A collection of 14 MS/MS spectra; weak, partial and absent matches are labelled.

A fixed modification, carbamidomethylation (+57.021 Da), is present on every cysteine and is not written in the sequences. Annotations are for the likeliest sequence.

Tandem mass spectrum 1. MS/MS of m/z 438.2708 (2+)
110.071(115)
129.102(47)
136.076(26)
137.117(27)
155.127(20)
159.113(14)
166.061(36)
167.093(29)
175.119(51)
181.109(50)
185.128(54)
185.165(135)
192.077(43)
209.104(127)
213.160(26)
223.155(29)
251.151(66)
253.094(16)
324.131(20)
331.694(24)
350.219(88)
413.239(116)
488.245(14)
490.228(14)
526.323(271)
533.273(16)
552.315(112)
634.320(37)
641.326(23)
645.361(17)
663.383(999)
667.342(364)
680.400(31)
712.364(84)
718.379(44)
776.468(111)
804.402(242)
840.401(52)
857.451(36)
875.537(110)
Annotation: 110.071: immonium H; 185.128: y1; 185.165: a2; 213.160: b2; 223.155: internal IH-28; 251.151: internal IH; 350.219: b3; 413.239: y3; 526.323: y4; 663.383: y5; 776.468: y6; 875.537: parent
Interpretation: VIHLVER[Label:13C(6)15N(4)] [0.99]

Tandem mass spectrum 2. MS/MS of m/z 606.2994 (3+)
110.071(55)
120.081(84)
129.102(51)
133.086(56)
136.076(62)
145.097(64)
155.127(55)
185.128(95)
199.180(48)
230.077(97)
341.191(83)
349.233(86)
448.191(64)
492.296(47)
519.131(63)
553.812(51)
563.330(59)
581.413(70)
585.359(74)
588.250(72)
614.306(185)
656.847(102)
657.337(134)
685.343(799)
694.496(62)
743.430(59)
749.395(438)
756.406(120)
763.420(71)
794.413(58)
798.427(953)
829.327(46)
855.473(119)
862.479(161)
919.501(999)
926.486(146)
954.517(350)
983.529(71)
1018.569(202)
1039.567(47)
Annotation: 110.071: immonium H; 120.081: immonium F; 136.076: immonium Y; 185.128: y1; 230.077: b2; 656.847: y11^2; 657.337: y5; 756.406: y6; 794.413: y13^2; 855.473: y7; 983.529: y8
Interpretation: DNFQDTLQVVTAHYR[Label:13C(6)15N(4)] [0.99]

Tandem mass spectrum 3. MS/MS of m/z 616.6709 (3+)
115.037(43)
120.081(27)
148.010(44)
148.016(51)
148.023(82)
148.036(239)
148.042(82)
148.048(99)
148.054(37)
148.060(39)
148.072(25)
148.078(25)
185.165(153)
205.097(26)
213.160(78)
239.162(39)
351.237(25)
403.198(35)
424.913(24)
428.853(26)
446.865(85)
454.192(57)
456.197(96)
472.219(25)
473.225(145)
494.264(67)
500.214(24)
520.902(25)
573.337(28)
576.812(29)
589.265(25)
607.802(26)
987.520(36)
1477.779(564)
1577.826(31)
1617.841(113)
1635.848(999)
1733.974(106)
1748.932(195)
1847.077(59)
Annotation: 185.165: a2; 213.160: b2; 351.237: y2; 473.225: internal ETIE; 576.812: y9^2; 1477.779: y12; 1617.841: y14-18; 1635.848: y14; 1748.932: y15
Interpretation: VLGTPVETIELTEDR[Label:13C(6)15N(4)]R[Label:13C(6)15N(4)] [0.35]

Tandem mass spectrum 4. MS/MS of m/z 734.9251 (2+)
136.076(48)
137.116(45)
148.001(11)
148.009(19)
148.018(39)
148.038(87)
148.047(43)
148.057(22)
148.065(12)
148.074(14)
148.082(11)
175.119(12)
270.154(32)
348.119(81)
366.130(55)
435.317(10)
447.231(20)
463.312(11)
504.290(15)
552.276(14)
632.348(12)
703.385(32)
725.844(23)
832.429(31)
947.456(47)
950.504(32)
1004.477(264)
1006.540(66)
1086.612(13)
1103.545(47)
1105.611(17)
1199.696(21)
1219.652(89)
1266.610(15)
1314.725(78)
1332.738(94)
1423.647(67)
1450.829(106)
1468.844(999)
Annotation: 137.116: y1-18; 270.154: y2; 435.317: a4; 463.312: b4; 950.504: b8; 1006.540: y8; 1086.612: b9; 1105.611: y9; 1199.696: b10; 1219.652: y10; 1314.725: b11; 1332.738: y11; 1468.844: parent
Interpretation: K[Label:13C(6)15N(2)]LNVTEQEK[Label:13C(6)15N(2)]IDK[Label:13C(6)15N(2)] [0.99]

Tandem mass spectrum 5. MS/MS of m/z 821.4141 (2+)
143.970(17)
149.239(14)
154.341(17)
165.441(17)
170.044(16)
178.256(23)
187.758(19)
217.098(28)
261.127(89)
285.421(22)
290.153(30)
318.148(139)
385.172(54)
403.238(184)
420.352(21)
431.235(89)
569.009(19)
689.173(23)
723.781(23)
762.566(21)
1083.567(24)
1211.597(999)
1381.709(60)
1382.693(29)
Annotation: 261.127: b2; 290.153: a3; 318.148: b3; 403.238: a4; 431.235: b4; 1211.597: y10; 1381.709: y12
Interpretation: IM[Oxidation]GIPEEEQMGLLR[Label:13C(6)15N(4)] [0.60]

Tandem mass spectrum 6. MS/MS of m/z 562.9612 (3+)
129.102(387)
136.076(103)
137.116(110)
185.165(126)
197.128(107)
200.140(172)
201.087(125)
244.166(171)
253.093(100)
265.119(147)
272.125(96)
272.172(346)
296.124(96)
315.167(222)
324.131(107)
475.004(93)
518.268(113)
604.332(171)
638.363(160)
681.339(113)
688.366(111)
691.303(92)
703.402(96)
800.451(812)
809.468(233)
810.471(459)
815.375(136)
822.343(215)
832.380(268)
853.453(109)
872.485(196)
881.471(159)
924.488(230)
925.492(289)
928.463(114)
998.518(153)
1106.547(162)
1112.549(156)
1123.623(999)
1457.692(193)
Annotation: 185.165: a2; 815.375: y7; 872.485: b8; 1112.549: y10; 1457.692: y13-17
Interpretation: VLQPHPVTPSDTETR[Label:13C(6)15N(4)] [0.30]

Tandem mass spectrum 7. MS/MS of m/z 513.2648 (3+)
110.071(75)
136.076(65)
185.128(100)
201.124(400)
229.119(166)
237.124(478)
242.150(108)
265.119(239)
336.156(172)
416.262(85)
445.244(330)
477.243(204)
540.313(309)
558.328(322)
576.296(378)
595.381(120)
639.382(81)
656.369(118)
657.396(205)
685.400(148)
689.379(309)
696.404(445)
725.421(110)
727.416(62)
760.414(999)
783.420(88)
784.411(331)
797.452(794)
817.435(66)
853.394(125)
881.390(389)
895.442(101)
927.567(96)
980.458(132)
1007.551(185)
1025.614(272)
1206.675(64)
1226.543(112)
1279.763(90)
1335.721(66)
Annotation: 110.071: immonium H; 136.076: immonium Y; 185.128: y1; 445.244: y3; 558.328: y4; 657.396: y5; 853.394: a7; 881.390: b7; 980.458: b8; 1206.675: y9; 1335.721: y10
Interpretation: DSEK[Label:13C(6)15N(2)]EFHVLPYR[Label:13C(6)15N(4)] [0.99]

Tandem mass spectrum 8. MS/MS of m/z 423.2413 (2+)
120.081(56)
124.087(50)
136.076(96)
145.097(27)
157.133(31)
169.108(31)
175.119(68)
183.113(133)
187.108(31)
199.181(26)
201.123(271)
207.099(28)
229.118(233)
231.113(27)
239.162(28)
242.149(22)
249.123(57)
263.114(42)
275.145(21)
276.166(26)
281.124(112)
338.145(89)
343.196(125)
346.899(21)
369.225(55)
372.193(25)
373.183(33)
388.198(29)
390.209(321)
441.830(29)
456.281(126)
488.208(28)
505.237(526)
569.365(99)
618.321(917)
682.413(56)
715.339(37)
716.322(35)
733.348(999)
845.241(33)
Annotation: 120.081: immonium F; 242.149: y2; 249.123: a2; 343.196: y3; 372.193: b3-18; 456.281: y4; 569.365: y5
Interpretation: EFLLTGR[Label:13C(6)15N(4)] [0.85]

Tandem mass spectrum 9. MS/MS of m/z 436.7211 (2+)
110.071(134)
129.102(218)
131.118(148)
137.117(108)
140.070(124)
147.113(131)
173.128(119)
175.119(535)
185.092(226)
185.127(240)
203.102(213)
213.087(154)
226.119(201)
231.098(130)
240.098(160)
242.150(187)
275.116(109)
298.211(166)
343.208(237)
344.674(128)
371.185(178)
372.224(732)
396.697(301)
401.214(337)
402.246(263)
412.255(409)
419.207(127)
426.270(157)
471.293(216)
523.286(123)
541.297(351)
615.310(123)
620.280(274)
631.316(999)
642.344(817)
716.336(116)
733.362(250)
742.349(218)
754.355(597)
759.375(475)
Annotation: 185.127: y1; 203.102: a2; 213.087: b2-18; 231.098: b2; 298.211: y2; 412.255: y3; 523.286: y4-18; 541.297: y4; 642.344: y5
Interpretation: ETTENIR[Label:13C(6)15N(4)] [0.99]

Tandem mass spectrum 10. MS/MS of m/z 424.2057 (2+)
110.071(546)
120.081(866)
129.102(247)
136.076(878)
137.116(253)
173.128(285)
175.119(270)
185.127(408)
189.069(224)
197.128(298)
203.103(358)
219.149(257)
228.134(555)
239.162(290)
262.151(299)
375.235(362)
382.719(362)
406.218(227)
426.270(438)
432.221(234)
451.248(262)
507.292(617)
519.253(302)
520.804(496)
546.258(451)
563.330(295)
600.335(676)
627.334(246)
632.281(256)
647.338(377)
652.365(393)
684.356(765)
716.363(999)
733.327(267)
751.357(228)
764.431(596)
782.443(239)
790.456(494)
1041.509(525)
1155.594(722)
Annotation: 185.127: y1; 189.069: b2; 546.258: y4; 652.365: y6-64; 716.363: y6
Interpretation: MGLVM[Oxidation]DR[Label:13C(6)15N(4)] [0.75]

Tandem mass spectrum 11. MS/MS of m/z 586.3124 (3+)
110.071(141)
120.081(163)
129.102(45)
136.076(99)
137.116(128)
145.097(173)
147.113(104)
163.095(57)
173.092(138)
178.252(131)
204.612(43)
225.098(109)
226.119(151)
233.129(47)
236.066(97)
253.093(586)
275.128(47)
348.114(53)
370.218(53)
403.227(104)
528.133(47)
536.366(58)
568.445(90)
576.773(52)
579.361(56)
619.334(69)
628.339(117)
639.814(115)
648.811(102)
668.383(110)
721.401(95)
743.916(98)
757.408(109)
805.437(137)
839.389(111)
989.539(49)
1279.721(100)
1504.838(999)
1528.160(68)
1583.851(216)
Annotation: 110.071: immonium H; 120.081: immonium F; 137.116: y1-18; 145.097: internal AT-28; 173.092: internal AT; 225.098: a2; 226.119: internal PQ; 253.093: b2; 370.218: y3; 403.227: y7^2; 668.383: y6; 743.916: y13-18^2; 805.437: y7; 1279.721: y11; 1504.838: y13
Interpretation: DHPQFLTLHNLATNK[Label:13C(6)15N(2)] [0.90]

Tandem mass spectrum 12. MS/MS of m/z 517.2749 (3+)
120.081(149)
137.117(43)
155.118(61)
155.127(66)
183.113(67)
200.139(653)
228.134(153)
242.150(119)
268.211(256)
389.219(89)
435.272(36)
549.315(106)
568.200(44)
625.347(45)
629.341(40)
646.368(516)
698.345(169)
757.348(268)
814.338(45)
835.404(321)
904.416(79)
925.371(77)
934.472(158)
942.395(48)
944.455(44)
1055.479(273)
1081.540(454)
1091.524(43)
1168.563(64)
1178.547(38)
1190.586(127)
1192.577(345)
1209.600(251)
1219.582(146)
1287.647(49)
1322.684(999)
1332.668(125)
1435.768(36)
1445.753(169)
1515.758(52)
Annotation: 120.081: immonium F; 137.117: y1-18; 155.127: y1; 200.139: a2; 228.134: b2; 242.150: internal IQ; 268.211: y2; 389.219: internal IQF; 698.345: y6; 835.404: y7; 934.472: y8; 1081.540: y9; 1192.577: y10-17; 1209.600: y10; 1322.684: y11; 1435.768: y12
Interpretation: NIIQFVHGEEDLK[Label:13C(6)15N(2)] [0.99]

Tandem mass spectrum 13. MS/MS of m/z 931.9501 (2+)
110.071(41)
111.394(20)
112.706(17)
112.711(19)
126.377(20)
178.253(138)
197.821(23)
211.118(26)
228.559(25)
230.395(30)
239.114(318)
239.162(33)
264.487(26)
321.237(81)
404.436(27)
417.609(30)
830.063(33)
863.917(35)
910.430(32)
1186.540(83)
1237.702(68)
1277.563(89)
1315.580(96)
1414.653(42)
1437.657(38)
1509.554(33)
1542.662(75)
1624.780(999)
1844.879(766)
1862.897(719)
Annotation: 110.071: immonium H; 211.118: a2; 239.114: b2; 321.237: y2; 910.430: y7; 1186.540: y9; 1315.580: y10; 1414.653: y11; 1542.662: b13; 1624.780: y13; 1862.897: parent
Interpretation: HTPLVEFEEEESDK[Label:13C(6)15N(2)]R[Label:13C(6)15N(4)] [0.85]

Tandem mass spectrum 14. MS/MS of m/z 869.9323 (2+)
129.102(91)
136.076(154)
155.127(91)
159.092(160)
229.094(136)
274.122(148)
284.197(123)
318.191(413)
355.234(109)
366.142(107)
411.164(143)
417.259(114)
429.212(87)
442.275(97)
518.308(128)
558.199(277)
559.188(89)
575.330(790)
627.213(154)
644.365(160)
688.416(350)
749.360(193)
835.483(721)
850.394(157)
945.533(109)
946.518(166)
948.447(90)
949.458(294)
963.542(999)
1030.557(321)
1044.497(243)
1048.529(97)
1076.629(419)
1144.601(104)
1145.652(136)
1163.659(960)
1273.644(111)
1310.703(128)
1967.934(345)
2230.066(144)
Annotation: 136.076: immonium Y; 155.127: y1; 229.094: internal GGN; 318.191: y2; 411.164: b5-18; 417.259: y3; 518.308: y4; 558.199: b6-18; 559.188: b6-17; 575.330: y5; 688.416: y6; 835.483: y7; 945.533: y8-18; 946.518: y8-17; 963.542: y8; 1076.629: y9; 1145.652: y10-18; 1163.659: y10; 1310.703: y11
Interpretation: EAGGNM[Oxidation]SIQFLGTVYK[Label:13C(6)15N(2)] [0.99]

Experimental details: Sample species: Homo sapiens. The proteins were cleaved with trypsin. MS used: Orbitrap Fusion Lumos. Where isotope peaks gave a fragment's charge, it was converted to its singly charged m/z.